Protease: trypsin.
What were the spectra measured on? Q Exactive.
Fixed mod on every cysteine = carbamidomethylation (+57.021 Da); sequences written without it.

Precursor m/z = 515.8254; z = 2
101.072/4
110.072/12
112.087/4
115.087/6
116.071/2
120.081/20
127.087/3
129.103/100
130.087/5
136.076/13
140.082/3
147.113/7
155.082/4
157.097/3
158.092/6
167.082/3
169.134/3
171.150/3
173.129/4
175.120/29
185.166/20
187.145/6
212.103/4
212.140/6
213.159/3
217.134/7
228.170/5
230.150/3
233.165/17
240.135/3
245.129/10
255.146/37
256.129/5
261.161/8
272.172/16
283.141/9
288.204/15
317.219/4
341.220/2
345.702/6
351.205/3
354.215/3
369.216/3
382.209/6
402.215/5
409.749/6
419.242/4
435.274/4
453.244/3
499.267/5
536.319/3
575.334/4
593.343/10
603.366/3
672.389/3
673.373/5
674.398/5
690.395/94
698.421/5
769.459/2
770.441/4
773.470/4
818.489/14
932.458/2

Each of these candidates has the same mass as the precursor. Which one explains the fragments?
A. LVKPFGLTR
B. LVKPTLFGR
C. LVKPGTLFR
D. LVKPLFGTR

C
Matched b and y ions by option: 7 for A, 7 for B, 9 for C and 7 for D.

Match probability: 98%
Peak annotations: [(690.40, "y6"), (175.12, "y1"), (120.08, "imm F"), (185.17, "a2"), (818.49, "y7"), (593.34, "y5"), (158.09, "y1-NH3"), (409.75, "y7++"), (345.70, "y6++"), (256.13, "internal PGT"), (673.37, "y6-NH3"), (575.33, "y5-H2O"), (112.09, "imm R-NH3"), (435.27, "y3"), (369.22, "internal PGTL"), (672.39, "y6-H2O"), (213.16, "b2"), (536.32, "y4")]